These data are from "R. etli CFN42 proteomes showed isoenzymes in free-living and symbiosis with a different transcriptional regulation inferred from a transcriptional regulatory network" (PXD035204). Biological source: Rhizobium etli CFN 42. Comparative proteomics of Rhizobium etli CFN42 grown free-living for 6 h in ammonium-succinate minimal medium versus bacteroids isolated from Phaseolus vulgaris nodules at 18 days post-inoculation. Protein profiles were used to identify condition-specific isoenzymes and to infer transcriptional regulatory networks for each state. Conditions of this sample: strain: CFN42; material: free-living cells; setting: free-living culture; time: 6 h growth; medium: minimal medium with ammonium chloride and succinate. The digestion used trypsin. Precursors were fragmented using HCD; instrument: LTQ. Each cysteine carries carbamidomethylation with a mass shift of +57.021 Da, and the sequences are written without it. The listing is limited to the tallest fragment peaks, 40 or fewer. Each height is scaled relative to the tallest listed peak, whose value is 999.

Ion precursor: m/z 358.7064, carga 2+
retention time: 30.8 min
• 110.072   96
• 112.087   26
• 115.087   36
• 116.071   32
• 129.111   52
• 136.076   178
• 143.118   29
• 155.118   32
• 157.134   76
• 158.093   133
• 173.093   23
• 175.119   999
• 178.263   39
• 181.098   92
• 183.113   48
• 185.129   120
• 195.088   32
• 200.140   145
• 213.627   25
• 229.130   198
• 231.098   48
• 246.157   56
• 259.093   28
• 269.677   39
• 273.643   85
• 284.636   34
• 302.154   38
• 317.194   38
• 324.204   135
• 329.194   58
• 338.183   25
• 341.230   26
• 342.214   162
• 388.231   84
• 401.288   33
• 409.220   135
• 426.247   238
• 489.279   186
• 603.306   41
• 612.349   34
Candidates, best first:
1) NLTAAAR, probability 0.99
Modifications: none
Chemical formula: C29H53N11O10
Precursor error: +0.8 ppm
Peak annotations: 175.119: y1; 246.157: y2; 317.194: y3; 388.231: y4; 489.279: y5; 158.093: y1-NH3; 229.130: y2-NH3; 200.140: a2; 173.093: int. TA; 112.087: Imm-R-NH3